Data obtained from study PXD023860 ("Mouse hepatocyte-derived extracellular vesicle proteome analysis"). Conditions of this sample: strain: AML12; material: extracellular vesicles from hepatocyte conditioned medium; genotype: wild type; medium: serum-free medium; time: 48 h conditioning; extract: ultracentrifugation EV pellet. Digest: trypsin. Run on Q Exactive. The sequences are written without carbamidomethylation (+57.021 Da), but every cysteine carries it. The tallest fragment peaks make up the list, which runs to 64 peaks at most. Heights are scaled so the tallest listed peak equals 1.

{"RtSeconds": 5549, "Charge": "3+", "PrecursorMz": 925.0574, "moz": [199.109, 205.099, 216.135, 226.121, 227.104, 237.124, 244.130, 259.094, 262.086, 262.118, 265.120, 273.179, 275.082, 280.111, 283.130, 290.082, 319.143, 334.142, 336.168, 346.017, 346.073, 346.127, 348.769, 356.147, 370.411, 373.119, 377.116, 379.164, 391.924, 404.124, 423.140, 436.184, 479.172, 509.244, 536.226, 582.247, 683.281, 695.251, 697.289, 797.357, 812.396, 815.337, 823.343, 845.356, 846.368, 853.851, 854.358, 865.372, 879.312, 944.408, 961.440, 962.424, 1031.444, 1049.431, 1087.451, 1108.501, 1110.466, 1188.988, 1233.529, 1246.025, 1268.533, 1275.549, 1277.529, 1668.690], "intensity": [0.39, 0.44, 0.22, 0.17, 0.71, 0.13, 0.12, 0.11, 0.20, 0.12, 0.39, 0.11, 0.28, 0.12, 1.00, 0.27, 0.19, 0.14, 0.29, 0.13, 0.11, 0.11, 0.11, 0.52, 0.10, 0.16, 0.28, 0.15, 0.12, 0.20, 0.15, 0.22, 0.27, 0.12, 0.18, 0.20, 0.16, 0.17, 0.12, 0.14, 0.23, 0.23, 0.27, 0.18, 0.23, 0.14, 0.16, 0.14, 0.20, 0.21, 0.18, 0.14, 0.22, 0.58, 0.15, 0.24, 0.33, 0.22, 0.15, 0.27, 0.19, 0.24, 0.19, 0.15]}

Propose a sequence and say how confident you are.
GFNCESKPEPEETCFDKYTGNTY, secure, 99%

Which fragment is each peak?
m/z 205.099: b2
m/z 265.120: y2-H2O
m/z 283.130: y2
m/z 319.143: b3
m/z 356.147: internal-EPE
m/z 377.116: internal-CES
m/z 379.164: y3-H2O
m/z 404.124: internal-NCE
m/z 436.184: y4-H2O
m/z 479.172: b4
m/z 582.247: internal-PEPEE
m/z 695.251: b6
m/z 823.343: b7
m/z 853.851: y14-H2O^2+
m/z 854.358: y14-NH3^2+
m/z 944.408: y8-NH3
m/z 961.440: y8
m/z 1031.444: b9-H2O
m/z 1049.431: b9
m/z 1108.501: y9
m/z 1188.988: b20^2+
m/z 1246.025: b21^2+
m/z 1268.533: y10
m/z 1275.549: b11

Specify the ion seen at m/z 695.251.
m/z 695.251 represents b6, namely the first 6 residues (GFNCES), charge 1+.

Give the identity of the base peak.
m/z 283.130 is identified as y2, representing the last 2 residues (TY), charge 1+.

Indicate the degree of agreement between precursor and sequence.
Taking 925.0513 as the calculated m/z, the error equals +6.6 ppm.

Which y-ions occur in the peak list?
y2, y8, y9 and y10.